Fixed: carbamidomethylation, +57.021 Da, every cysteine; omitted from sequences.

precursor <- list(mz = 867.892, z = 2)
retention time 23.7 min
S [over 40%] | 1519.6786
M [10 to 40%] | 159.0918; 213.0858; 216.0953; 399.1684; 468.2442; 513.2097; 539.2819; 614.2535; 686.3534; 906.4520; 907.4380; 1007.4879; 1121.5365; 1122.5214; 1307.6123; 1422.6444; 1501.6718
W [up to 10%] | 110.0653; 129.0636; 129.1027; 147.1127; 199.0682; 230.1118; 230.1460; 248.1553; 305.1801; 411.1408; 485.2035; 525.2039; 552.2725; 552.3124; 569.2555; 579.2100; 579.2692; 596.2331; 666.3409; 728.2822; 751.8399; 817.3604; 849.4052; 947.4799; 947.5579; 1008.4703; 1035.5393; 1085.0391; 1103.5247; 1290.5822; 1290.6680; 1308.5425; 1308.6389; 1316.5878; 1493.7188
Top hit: TNPDWNTGYFAYGTK
Estimated confidence: near certain
Modifications: none | Bonds covered: 13 of 14 | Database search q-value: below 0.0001 | Observed mass: 1733.769 Da | Stretches of unproven order: G13-T14
Labelled peaks:
* 129.1027 = y1-H2O
* 147.1127 = y1
* 159.0918 = imm W
* 199.0682 = b2-NH3
* 213.0858 = int PD
* 216.0953 = b2
* 230.1460 = y2-H2O
* 305.1801 = y3
* 399.1684 = int PDW
* 468.2442 = y4
* 513.2097 = int NPDW
* 539.2819 = y5
* 614.2535 = b5
* 686.3534 = y6
* 751.8399 = y13-NH3²⁺
* 817.3604 = y14²⁺
* 849.4052 = y7
* 906.4520 = y8
* 1007.4879 = y9
* 1103.5247 = y10-H2O
* 1121.5365 = y10
* 1290.5822 = y11-NH3
* 1307.6123 = y11
* 1422.6444 = y12
* 1501.6718 = y13-H2O
* 1519.6786 = y13

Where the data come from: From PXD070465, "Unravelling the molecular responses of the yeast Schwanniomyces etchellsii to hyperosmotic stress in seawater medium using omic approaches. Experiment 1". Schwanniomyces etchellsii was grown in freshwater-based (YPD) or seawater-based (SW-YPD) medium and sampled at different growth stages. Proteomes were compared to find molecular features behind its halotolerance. The peptides result from digestion with trypsin. Instrument for these spectra: TripleTOF 6600+.